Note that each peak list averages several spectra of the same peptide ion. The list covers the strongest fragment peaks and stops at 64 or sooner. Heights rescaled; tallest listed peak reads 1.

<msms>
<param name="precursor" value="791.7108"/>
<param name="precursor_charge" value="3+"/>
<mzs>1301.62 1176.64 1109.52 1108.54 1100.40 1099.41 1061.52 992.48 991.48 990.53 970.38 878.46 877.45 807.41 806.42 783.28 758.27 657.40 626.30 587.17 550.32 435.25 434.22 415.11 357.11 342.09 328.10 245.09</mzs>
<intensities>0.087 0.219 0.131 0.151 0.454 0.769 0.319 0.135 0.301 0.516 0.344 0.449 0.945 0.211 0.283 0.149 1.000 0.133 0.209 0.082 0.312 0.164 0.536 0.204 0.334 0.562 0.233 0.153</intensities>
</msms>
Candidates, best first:
1. YHNEVDPDEVNALAQLMTWK (0.90)
Modifications: none | Calculated mass: 2372.1107 Da | Intensity explained: 73% | Order not shown by the fragments: Y1-N3, E4-D6, P7-E9, V10-N11, Q15-M17, T18-K20
Fragment matches:
- 415.11: b3+
- 434.22: y3+
- 435.25: y3+ isotope
- 550.32: b9++
- 626.30: b5-NH3+
- 758.27: b6+
- 806.42: y6+
- 877.45: y7+
- 878.46: y7+ isotope
- 970.38: b8+ or b17++
- 990.53: y8+
- 991.48: y8+ isotope
- 1061.52: y9+
- 1099.41: b9+
- 1100.40: b9+ isotope

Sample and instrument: Sample: Zea mays. Tandem mass spectra were obtained by HCD. Low-resolution MS/MS; allow 0.5 m/z on fragment masses.